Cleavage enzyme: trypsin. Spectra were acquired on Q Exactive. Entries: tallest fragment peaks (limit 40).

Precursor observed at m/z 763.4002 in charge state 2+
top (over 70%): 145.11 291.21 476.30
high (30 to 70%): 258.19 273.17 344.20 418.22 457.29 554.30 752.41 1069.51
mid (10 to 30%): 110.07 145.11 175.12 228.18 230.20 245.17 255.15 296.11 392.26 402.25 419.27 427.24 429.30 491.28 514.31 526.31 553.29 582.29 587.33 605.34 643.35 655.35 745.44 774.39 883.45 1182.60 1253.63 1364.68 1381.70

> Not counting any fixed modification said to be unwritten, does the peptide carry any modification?
Yes, it carries an iTRAQ 4-plex tag on the N-terminus and an iTRAQ 4-plex tag on K11.

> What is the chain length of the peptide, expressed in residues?
It contains 11 residues.

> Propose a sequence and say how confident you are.
[iTRAQ4plex]-QAIGEMFEGQK[iTRAQ4plex]
Chance of being right: 99%

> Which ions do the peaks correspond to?
145.11 tag ion | 245.17 a1 | 273.17 b1 | 291.21 y1 | 344.20 b2 | 402.25 y2-17 | 419.27 y2 | 429.30 a3 | 457.29 b3 | 476.30 y3 | 514.31 b4 | 587.33 y4-18 | 605.34 y4 | 643.35 b5 | 752.41 y5 | 774.39 b6 | 883.45 y6 | 1069.51 y8 | 1182.60 y9 | 1253.63 y10

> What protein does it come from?
Ciliary microtubule inner protein 4 (Cimip4, Q9D9J2), residues 154 to 164.

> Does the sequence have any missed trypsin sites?
Missed sites: 0.